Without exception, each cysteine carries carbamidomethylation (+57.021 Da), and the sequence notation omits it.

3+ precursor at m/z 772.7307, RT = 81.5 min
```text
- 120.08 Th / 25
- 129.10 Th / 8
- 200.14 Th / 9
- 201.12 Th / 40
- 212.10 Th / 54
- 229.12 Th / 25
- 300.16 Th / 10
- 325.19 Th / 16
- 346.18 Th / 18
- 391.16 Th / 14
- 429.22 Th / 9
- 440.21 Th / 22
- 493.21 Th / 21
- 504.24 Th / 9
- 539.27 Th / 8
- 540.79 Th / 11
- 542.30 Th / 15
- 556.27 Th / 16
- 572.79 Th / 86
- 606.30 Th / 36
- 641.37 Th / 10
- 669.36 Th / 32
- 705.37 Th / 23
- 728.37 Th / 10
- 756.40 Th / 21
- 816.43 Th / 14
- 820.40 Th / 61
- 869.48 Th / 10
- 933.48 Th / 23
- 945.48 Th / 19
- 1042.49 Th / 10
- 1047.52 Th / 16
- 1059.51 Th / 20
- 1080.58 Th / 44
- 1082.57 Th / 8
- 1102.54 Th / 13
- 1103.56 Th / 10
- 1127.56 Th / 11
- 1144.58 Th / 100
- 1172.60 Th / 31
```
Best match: DIAQQLFENIPNIDVIM[+15.9949]GGGR
Certainty: firm
Competing matches: none in contention
Chemical formula: C100H162N28O33S | Calculated mass: 2315.1580 Da | Precursor mass error: +5.3 ppm | Share of listed intensity explained: 93% | Neutral mass: 2315.170 Da
Peak annotations:
ion	m/z
imm(F)	120.08
a2+	201.12
int PN	212.10
b2+	229.12
b3+	300.16
int NIP	325.19
y4+	346.18
int FEN	391.16
y5-CH4SO+	429.22
int PNID	440.21
y5+	493.21
int LFEN	504.24
y11-CH4SO++	540.79
y6-CH4SO+	542.30
b5+	556.27
y11++	572.79
y6+	606.30
y7-CH4SO+	641.37
b6+	669.36
y7+	705.37
y8-CH4SO+	756.40
b7+	816.43
y8+	820.40
y9-CH4SO+	869.48
y9+	933.48
b8+	945.48
b9-NH3+	1042.49
y10+	1047.52
b9+	1059.51
y11-CH4SO+	1080.58
y11-NH3+	1127.56
y11+	1144.58
b10+	1172.60

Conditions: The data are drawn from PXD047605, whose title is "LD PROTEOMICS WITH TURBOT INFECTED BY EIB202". Sample: Scophthalmus maximus. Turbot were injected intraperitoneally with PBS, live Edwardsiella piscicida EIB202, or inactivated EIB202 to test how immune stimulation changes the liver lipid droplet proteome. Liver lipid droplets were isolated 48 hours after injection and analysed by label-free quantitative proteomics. The enzyme used for digestion was trypsin. Setup: Q Exactive HF, HCD.